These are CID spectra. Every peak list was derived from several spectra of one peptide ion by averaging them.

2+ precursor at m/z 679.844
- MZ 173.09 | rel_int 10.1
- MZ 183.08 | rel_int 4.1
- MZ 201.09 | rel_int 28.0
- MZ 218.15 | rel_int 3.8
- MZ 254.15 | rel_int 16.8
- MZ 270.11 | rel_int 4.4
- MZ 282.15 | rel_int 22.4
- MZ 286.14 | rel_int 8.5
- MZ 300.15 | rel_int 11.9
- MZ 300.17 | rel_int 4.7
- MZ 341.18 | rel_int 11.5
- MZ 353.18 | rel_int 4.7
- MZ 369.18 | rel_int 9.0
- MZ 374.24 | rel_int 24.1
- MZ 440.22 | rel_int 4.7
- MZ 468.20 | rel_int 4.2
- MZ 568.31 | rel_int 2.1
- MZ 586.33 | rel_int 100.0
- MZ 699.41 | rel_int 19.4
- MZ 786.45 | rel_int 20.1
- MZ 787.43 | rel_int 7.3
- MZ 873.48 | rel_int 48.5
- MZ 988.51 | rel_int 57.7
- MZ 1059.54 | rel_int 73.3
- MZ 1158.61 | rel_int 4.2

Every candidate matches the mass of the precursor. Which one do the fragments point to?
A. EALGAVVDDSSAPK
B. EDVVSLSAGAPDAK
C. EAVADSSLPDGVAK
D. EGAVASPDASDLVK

The answer is EAVADSSLPDGVAK, option C. Looking at matched b and y ions, we get 3 for A, 1 for B, 11 for C and 0 for D.

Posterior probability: 0.99
Fragment annotation:
- y6, 586.33
- y11, 1059.54
- y10, 988.51
- y9, 873.48
- b2, 201.09
- y4, 374.24
- b3-18, 282.15
- y8, 786.45
- y7, 699.41
- b3, 300.15
- a2, 173.09
- internal-PDGV, 369.18
- internal-VAD, 286.14
- b4-18, 353.18
- internal-PDGVA, 440.22
- internal-PDG, 270.11
- y12, 1158.61
- b2-18, 183.08
- y2, 218.15
- y6-18, 568.31